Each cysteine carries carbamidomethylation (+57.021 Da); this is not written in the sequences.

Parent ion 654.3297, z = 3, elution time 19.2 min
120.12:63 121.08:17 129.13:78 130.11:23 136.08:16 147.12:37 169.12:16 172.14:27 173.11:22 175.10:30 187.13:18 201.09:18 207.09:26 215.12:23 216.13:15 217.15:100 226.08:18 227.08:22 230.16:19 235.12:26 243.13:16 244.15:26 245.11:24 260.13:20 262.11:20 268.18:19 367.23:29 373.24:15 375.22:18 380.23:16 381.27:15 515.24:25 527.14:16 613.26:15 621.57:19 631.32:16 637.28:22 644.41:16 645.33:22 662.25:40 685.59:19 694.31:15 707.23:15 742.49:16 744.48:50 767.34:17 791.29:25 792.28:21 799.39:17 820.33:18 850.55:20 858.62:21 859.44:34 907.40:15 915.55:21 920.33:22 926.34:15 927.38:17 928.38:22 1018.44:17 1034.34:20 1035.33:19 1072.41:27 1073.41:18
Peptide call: MLTKPEVQNECEEILK
Certainty: confident
Modifications: only the fixed ones | Calculated monoisotopic mass: 1959.9645 Da | Explained intensity: 33% | Bonds covered: 9 of 15 | Measured neutral mass: 1959.967 Da
Ion assignments: [(217.15, "a2"), (129.13, "y1-H2O"), (744.48, "y12 2+"), (147.12, "y1"), (791.29, "y6"), (920.33, "y7"), (227.08, "b2-H2O"), (915.55, "y15 2+"), (260.13, "y2"), (1034.34, "y8"), (187.13, "y3 2+"), (799.39, "b7"), (927.38, "b8"), (631.32, "y5 or y10 2+"), (243.13, "y2-NH3"), (373.24, "y3"), (613.26, "y5-H2O")]

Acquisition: Organisms in this study: Drosophila melanogaster and Homo sapiens. Digestion protease: trypsin. Note that the instrument was Orbitrap Fusion. Fragments were measured at unit resolution, so match them within 0.5 m/z.